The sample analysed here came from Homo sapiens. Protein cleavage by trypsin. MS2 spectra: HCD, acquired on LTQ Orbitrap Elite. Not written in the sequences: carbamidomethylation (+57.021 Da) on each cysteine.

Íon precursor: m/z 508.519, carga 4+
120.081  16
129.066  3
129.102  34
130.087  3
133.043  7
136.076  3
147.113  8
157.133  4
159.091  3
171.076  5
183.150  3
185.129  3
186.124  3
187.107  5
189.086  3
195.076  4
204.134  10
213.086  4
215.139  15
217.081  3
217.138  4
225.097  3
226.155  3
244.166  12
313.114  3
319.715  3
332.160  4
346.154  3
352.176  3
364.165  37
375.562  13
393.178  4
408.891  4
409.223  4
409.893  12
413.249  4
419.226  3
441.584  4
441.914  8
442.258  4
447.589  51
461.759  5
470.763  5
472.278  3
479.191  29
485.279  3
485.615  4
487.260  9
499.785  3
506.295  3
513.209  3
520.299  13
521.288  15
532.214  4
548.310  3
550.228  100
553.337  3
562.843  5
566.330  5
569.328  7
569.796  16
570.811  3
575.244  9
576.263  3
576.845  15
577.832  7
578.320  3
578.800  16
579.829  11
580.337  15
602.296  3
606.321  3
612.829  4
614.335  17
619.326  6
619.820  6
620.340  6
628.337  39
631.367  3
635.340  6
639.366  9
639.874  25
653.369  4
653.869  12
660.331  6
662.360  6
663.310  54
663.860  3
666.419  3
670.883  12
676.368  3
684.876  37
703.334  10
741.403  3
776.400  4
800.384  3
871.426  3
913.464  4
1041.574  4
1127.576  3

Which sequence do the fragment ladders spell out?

For precursor m/z 508.519 and charge 4+: neutral mass 2030.047 Da.

In the y series, reading runs from the C-terminus and begins at water plus a proton (19.018):
y1 147.113: +128.095 = K
y2 204.134: +57.021 = G
y3 364.165: +160.031 = C(+57.02)
y4 479.191: +115.026 = D
y5 550.228: +71.037 = A
y6 663.310: +113.082 = L/I
y7 776.400: +113.090 = L/I
Mass difference, last y ion to MH+: 1254.65 = an unresolved gap

The b series is read from the N-terminus and starts from a proton (1.007):
b2 217.081: +216.074 = a mass that would fit D + T, or E + S
b(n) 575.244: +358.163 = an unresolved gap
b(n) 703.334: +128.090 = K
b(n) 800.384: +97.050 = P
b(n) 913.464: +113.080 = L/I
b(n) 1041.574: +128.110 = K

The complement of y 776.400 lies 214.09 from b 1041.574: a mass that would fit D + V

Result: <216.074><358.163>KPLK<214.09>LLADCGK, incomplete where a mass is shown. Mass does not tell L from I, so L stands for either.

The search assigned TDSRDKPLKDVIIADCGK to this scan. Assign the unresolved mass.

216.074: TD, 216.075 by calculation
358.163: SRD, 358.160 by calculation
214.09: DV, 214.095 by calculation
Calculated mass 2030.047 Da; observed 2030.047 Da.

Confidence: 0.99
Fragment ions:
147.113: y1
204.134: y2
364.165: y3
479.191: y4
550.228: y5
663.310: y6
332.160: y6++
776.400: y7
217.081: b2
575.244: b5
703.334: b6
352.176: b6++
800.384: b7
913.464: b8
1041.574: b9
521.288: b9++
578.800: b10++
628.337: b11++
419.226: b11+++
684.876: b12++
129.102: y1-H2O
130.087: y1-NH3
186.124: y2-H2O
187.107: y2-NH3
346.154: y3-H2O
532.214: y5-H2O
569.796: b10-H2O++
619.326: b11-H2O++
619.820: b11-NH3++
676.368: b12-NH3++
189.086: a2
157.133: internal IA-CO
185.129: internal IA
226.155: internal KP
487.260: internal SRDK
553.337: internal PLKDV
666.419: internal PLKDVI
133.043: C(cam) immonium